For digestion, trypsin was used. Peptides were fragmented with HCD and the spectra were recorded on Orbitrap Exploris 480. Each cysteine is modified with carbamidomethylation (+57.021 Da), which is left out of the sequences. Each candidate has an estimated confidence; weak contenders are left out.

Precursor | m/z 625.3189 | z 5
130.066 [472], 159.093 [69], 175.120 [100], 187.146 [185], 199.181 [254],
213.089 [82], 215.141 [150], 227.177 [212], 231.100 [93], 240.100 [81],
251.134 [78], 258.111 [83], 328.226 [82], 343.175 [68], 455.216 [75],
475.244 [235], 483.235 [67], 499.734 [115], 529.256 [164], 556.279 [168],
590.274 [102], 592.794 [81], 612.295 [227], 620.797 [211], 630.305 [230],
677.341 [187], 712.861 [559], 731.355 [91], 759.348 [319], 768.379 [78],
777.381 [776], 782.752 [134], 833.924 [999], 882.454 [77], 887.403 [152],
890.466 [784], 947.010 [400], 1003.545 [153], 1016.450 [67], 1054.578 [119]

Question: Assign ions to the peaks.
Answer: 175.120 (y1), 475.244 (y3), 590.274 (y4), 499.734 (y7^2), 556.279 (y8^2), 620.797 (y9^2), 677.341 (y10^2), 712.861 (y11^2), 777.381 (y12^2), 833.924 (y13^2), 890.466 (y14^2), 947.010 (y15^2), 1003.545 (y16^2), 343.175 (b3), 529.256 (b4), 630.305 (b5), 759.348 (b6), 887.403 (b7), 1016.450 (b8), 768.379 (y12-H2O^2), 612.295 (b5-H2O), 731.355 (a6), 187.146 (int(TL-CO)), 199.181 (int(LL-CO)), 213.089 (int(TE-H2O)), 215.141 (int(TL)), 227.177 (int(LL)), 231.100 (int(TE)), 240.100 (int(EQ-H2O)), 258.111 (int(EQ)), 328.226 (int(TLL)), 159.093 (imm. W)

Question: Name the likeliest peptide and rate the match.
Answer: GREWTEQETLLLLEALELHRDDWNR 0.99

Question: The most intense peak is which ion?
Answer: It is y13^2 at m/z 833.924: the last 13 residues (LEALELHRDDWNR), charge 2+.

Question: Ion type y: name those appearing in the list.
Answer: y1, y3, y4, y7, y8, y9, y10, y11, y12, y13, y14, y15 and y16.

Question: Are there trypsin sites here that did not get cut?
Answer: 2 missed, following R2 and R20.